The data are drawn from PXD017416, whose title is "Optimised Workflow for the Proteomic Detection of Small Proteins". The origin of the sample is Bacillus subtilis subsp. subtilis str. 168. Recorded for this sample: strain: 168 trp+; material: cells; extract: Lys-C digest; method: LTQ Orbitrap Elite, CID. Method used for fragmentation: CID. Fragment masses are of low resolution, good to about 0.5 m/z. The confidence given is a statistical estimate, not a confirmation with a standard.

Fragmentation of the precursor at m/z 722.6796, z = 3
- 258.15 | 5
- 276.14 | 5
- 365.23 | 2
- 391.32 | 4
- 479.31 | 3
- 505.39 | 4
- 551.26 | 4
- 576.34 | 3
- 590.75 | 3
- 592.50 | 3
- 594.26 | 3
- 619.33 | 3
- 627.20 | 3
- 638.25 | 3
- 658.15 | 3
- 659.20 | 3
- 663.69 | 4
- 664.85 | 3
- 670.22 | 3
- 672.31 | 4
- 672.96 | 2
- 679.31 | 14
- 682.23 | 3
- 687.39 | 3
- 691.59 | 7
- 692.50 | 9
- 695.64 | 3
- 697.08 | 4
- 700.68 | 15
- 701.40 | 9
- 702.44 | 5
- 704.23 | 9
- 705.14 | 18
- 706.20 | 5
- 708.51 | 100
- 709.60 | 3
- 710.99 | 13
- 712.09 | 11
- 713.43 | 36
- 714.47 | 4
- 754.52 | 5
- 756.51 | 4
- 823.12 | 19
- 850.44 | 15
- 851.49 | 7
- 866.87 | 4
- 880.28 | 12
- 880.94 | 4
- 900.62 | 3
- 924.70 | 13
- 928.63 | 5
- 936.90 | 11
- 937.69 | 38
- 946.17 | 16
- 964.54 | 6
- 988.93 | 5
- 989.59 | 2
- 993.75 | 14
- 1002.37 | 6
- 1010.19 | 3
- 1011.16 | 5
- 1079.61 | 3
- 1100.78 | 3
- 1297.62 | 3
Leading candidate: (carb)-HLIDHGTLPERNFSDDEK (0.85)
Modifications: carbamylation on the N-terminus
Elemental formula: C92H140N28O33
Mass error: +1.5 ppm
Bond coverage: 7 of 17
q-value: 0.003
Protein: ATP-dependent zinc metalloprotease FtsH (ftsH, P37476)
Location: 599-616
Protein's organism: Bacillus subtilis
Order not shown by the fragments: G6-N12, F13-D15, E17-K18
Annotation: y_3 (391.32), y_13(2+) (754.52), y_14(2+) (823.12), y_15(2+) (880.28), y_17(2+) (993.75), b_12(2+) (713.43), b_16(2+) (946.17), y_2-H2O (258.15), b_12-H2O(2+) (705.14), y_16(2+) or b_16-H2O(2+) (936.90)